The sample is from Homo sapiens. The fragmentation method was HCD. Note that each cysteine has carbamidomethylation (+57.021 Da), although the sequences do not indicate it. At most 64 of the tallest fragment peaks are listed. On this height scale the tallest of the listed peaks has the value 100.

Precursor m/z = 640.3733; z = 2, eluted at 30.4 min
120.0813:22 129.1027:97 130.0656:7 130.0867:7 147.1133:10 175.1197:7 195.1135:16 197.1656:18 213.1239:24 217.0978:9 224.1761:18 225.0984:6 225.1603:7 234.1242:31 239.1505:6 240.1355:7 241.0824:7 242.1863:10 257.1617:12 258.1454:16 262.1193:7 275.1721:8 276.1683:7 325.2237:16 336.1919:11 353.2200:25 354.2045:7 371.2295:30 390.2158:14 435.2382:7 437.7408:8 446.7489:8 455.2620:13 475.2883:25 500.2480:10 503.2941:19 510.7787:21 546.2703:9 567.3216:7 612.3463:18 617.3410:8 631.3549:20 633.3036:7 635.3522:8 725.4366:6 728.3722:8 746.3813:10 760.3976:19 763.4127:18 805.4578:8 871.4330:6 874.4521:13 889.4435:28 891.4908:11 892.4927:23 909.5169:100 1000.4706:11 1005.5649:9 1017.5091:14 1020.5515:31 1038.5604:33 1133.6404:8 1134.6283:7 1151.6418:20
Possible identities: {"KIEPSLHSLQK": "99%"}
PTMs: none; Mass error: +1.9 ppm; Organism: Homo sapiens; Neutral mass: 1278.732 Da; Order not fixed by the main ion series: P4-S5
Ions assigned: y1 (147.1133) | y2 (275.1721) | y4 (475.2883) | y5 (612.3463) | y6 (725.4366) | y8 (909.5169) | y8++ (455.2620) | y9 (1038.5604) | y10 (1151.6418) | b2 (242.1863) | b3 (371.2295) | b7 (805.4578) | b8 (892.4927) | b8++ (446.7489) | b9 (1005.5649) | b9++ (503.2941) | b10 (1133.6404) | b10++ (567.3216) | y1-H2O (129.1027) | y1-NH3 (130.0867) | y2-H2O (257.1617) | y2-NH3 (258.1454) | y9-H2O (1020.5515) | y9-H2O++ (510.7787) | y10-NH3 (1134.6283) | b2-H2O (224.1761) | b2-NH3 (225.1603) | b3-H2O (353.2200) | b3-NH3 (354.2045) | b8-H2O++ (437.7408) | internal-HS (225.0984) | internal-PSLH (435.2382) | internal-PSLHSL (635.3522)